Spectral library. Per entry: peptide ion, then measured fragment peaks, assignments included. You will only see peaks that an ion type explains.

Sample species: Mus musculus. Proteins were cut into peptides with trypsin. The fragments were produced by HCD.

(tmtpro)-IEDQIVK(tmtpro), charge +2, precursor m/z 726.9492
m/z 305.214, i 26, assignment intact tag
m/z 373.135, i 5, assignment int. EDQ
m/z 390.304, i 21, assignment a1
m/z 418.298, i 60, assignment b1
m/z 451.320, i 100, assignment y1
m/z 547.340, i 29, assignment b2
m/z 550.388, i 62, assignment y2
m/z 662.368, i 92, assignment b3
m/z 663.472, i 29, assignment y3
m/z 717.944, i 19, assignment parent-H2O 2+
m/z 762.430, i 10, assignment a4
m/z 773.521, i 6, assignment y4-H2O
m/z 774.505, i 15, assignment y4-NH3
m/z 790.427, i 67, assignment b4
m/z 791.531, i 58, assignment y4
m/z 875.518, i 14, assignment a5
m/z 903.510, i 87, assignment b5
m/z 906.557, i 27, assignment y5
m/z 1002.579, i 94, assignment b6
m/z 1017.588, i 7, assignment y6-H2O
m/z 1035.600, i 59, assignment y6
Posterior probability: 0.95

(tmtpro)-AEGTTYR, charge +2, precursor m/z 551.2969
m/z 136.076, i 66, assignment imm. Y
m/z 157.108, i 5, assignment y1-H2O
m/z 158.092, i 28, assignment y1-NH3
m/z 175.119, i 100, assignment y1
m/z 305.214, i 5, assignment intact tag
m/z 321.156, i 34, assignment y2-NH3
m/z 338.182, i 13, assignment y2
m/z 376.252, i 19, assignment b1
m/z 422.203, i 8, assignment y3-NH3
m/z 505.295, i 27, assignment b2
m/z 542.292, i 23, assignment parent-H2O 2+
m/z 562.316, i 14, assignment b3
m/z 597.299, i 74, assignment y5
m/z 635.368, i 5, assignment a4
m/z 645.353, i 11, assignment b4-H2O
m/z 663.364, i 34, assignment b4
m/z 726.342, i 20, assignment y6
m/z 736.417, i 10, assignment a5
m/z 746.401, i 30, assignment b5-H2O
m/z 764.412, i 72, assignment b5
m/z 909.468, i 10, assignment b6-H2O
m/z 927.470, i 20, assignment b6
Posterior probability: 0.99

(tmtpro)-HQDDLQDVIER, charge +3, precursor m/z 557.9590
m/z 158.092, i 3, assignment y1-NH3
m/z 175.119, i 25, assignment y1
m/z 221.640, i 11, assignment b1 2+
m/z 244.093, i 5, assignment int. QD
m/z 285.669, i 17, assignment b2 2+
m/z 287.135, i 3, assignment y2-NH3
m/z 304.161, i 8, assignment y2
m/z 305.214, i 6, assignment intact tag
m/z 334.669, i 6, assignment b3-NH3 2+
m/z 343.183, i 30, assignment b3 2+
m/z 371.197, i 5, assignment y6-H2O 2+
m/z 391.693, i 4, assignment b4-H2O 2+
m/z 392.183, i 12, assignment b4-NH3 2+
m/z 400.696, i 100, assignment b4 2+
m/z 414.278, i 11, assignment a1
m/z 417.245, i 14, assignment y3
m/z 442.273, i 43, assignment b1
m/z 457.238, i 14, assignment b5 2+
m/z 516.314, i 29, assignment y4
m/z 521.268, i 8, assignment b6 2+
m/z 551.954, i 4, assignment parent-H2O 3+
m/z 552.283, i 14, assignment parent-NH3 3+
m/z 570.269, i 5, assignment b7-NH3 2+
m/z 570.331, i 3, assignment b2
m/z 578.781, i 19, assignment b7 2+
m/z 606.796, i 5, assignment y10-H2O 2+
m/z 628.316, i 3, assignment b8 2+
m/z 631.340, i 53, assignment y5
m/z 741.390, i 4, assignment y6-H2O
m/z 742.372, i 17, assignment y6-NH3
m/z 759.399, i 56, assignment y6
m/z 800.385, i 20, assignment b4
m/z 872.482, i 23, assignment y7
m/z 913.468, i 11, assignment b5
m/z 987.509, i 18, assignment y8
m/z 1102.536, i 23, assignment y9
m/z 1213.566, i 4, assignment y10-NH3
m/z 1230.594, i 4, assignment y10
Posterior probability: 0.99

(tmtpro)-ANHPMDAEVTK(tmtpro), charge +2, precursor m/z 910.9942
m/z 305.214, i 14, assignment intact tag
m/z 344.127, i 6, assignment int. PMD
m/z 348.256, i 5, assignment a1
m/z 376.252, i 19, assignment b1
m/z 451.320, i 24, assignment y1
m/z 462.301, i 5, assignment a2
m/z 490.295, i 35, assignment b2
m/z 544.207, i 5, assignment int. PMDAE
m/z 552.367, i 29, assignment y2
m/z 599.358, i 38, assignment a3
m/z 627.353, i 81, assignment b3
m/z 651.436, i 17, assignment y3
m/z 723.371, i 6, assignment y10 2+
m/z 780.479, i 11, assignment y4
m/z 851.515, i 37, assignment y5
m/z 855.448, i 8, assignment b5
m/z 901.996, i 13, assignment parent-H2O 2+
m/z 902.480, i 18, assignment parent-NH3 2+
m/z 966.542, i 13, assignment y6
m/z 970.473, i 48, assignment b6
m/z 1041.510, i 11, assignment b7
m/z 1080.551, i 24, assignment y7-NH3
m/z 1097.584, i 7, assignment y7
m/z 1170.553, i 23, assignment b8
m/z 1176.622, i 4, assignment y8-H2O
m/z 1194.635, i 100, assignment y8
m/z 1269.624, i 18, assignment b9
m/z 1313.686, i 5, assignment y9-H2O
m/z 1331.697, i 12, assignment y9
m/z 1352.661, i 4, assignment b10-H2O
m/z 1353.649, i 8, assignment b10-NH3
m/z 1370.668, i 6, assignment b10
m/z 1445.741, i 10, assignment y10
Posterior probability: 0.99

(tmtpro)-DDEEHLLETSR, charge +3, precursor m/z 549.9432
m/z 158.092, i 5, assignment y1-NH3
m/z 175.119, i 9, assignment y1
m/z 223.155, i 4, assignment int. HL-CO
m/z 245.124, i 3, assignment y2-NH3
m/z 249.098, i 4, assignment int. EH-H2O
m/z 251.150, i 4, assignment int. HL
m/z 262.151, i 4, assignment y2
m/z 267.109, i 5, assignment int. EH
m/z 346.172, i 2, assignment y3-NH3
m/z 363.198, i 17, assignment y3
m/z 420.241, i 7, assignment b1
m/z 428.237, i 20, assignment y7 2+
m/z 456.704, i 4, assignment b5-H2O 2+
m/z 465.710, i 83, assignment b5 2+
m/z 474.231, i 3, assignment y4-H2O
m/z 483.754, i 4, assignment y8-H2O 2+
m/z 492.241, i 30, assignment y4
m/z 492.759, i 6, assignment y8 2+
m/z 522.252, i 21, assignment b6 2+
m/z 535.268, i 22, assignment b2
m/z 543.940, i 10, assignment parent-H2O 3+
m/z 548.275, i 2, assignment y9-H2O 2+
m/z 557.280, i 4, assignment y9 2+
m/z 578.794, i 6, assignment b7 2+
m/z 587.315, i 3, assignment y5-H2O
m/z 605.325, i 97, assignment y5
m/z 614.793, i 5, assignment y10 2+
m/z 636.316, i 4, assignment a3
m/z 643.314, i 5, assignment b8 2+
m/z 664.310, i 27, assignment b3
m/z 718.408, i 73, assignment y6
m/z 765.358, i 11, assignment a4
m/z 793.353, i 100, assignment b4
m/z 855.467, i 15, assignment y7
m/z 930.412, i 5, assignment b5
m/z 984.508, i 4, assignment y8
m/z 1113.553, i 2, assignment y9
m/z 1228.577, i 2, assignment y10
Posterior probability: 0.99